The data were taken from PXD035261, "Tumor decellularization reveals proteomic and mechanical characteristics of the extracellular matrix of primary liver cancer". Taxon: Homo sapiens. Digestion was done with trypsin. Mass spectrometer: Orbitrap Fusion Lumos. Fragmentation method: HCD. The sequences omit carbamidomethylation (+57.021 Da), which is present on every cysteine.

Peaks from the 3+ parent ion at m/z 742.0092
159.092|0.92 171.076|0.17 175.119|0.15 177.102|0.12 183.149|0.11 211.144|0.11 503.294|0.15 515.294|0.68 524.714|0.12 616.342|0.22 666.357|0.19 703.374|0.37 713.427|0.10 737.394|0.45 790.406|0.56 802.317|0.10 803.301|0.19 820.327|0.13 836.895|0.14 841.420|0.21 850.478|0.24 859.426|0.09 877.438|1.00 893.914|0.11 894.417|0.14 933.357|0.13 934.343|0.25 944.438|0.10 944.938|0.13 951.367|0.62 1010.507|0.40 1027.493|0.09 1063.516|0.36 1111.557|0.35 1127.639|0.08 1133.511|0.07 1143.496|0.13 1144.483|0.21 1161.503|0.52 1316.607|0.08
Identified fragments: 175.119: y1 +R | 515.294: y5 | 616.342: y6 +T | 703.374: y7 +S | 790.406: y8 +S | 877.438: y9 +S | 1063.516: y10 +W | 820.327: b6 | 951.367: b7 +M | 524.714: b8++ +P | 1161.503: b9 +L | 859.426: y9-H2O | 802.317: b6-H2O | 803.301: b6-NH3 | 933.357: b7-H2O | 934.343: b7-NH3 | 1143.496: b9-H2O | 1144.483: b9-NH3 | 1133.511: a9 | 183.149: internal PL-CO | 211.144: internal PL | 159.092: immonium W
Interpretation: QFYHEDMPLWSSSTPSVGR, 99%
PTMs: none | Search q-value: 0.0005 | Species: Homo sapiens | Neutral mass: 2223.006 Da